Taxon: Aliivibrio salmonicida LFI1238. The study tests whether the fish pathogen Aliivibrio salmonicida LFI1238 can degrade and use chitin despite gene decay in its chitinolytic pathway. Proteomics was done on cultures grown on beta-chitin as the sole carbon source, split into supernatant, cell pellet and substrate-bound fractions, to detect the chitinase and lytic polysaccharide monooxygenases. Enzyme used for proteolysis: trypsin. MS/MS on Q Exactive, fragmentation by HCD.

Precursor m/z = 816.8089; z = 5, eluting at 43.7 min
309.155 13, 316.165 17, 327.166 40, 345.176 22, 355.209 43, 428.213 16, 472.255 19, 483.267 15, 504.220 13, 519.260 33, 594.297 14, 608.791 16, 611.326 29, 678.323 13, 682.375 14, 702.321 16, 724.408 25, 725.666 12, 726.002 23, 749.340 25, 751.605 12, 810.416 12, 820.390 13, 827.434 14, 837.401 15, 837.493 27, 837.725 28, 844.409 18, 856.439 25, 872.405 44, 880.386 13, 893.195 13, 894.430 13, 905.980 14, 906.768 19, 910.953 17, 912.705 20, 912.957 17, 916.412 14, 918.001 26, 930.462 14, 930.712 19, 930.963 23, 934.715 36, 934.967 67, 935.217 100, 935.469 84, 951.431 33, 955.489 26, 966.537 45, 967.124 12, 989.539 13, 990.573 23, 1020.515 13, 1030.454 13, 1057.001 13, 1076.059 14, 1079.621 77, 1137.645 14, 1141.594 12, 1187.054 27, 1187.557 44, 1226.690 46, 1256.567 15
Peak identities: internal PAF (316.17); b3-H2O (327.17); b3 (345.18); y3 (355.21); internal PLFN (472.26); y4 (483.27); internal PGPHD (504.22); y5-NH3 (594.30); b11++ (608.79); y5 (611.33); internal PAFSFQ (678.32); y11++ (682.38); y6 (724.41); b21+++ (725.67); b21+++ M+1 (726.00); b22+++ (749.34); y22+++ (827.43); y7 (837.49); y23+++ (856.44); b8 (894.43); y15++ (918.00); y26+++ (955.49); y8 (966.54); y9 (1079.62); y10 (1226.69)
Interpretation: TDKPAFSFQGHPEASPGPHDAAPLFNHFIELIQQHKA
Estimated confidence: very likely, 90%
Modifications: none | Precursor error: +0.1 ppm | Explained intensity: 40% | Organism: Aliivibrio salmonicida | Observed mass: 4079.008 Da